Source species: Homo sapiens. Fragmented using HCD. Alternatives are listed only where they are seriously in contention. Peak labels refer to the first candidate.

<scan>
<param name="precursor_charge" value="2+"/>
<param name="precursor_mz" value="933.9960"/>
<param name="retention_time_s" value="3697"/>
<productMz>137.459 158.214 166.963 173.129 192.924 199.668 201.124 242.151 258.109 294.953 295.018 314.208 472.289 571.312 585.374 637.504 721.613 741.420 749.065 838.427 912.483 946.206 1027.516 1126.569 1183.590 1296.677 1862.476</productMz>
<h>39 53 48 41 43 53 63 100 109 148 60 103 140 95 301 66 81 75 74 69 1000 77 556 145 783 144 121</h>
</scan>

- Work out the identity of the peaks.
  - 472.29: y4
- 585.37: y5
- 912.48: y8
- 1027.52: y9
- 1126.57: y10
- 1183.59: y11
- 1296.68: y12
- 201.12: b2
- 314.21: b3
- 571.31: b5
- 741.42: b7
- 173.13: a2
- 242.15: LQ internal
- 258.11: QE internal

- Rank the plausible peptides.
  SLLQELGVDPDDLPVTR
Reliability: firm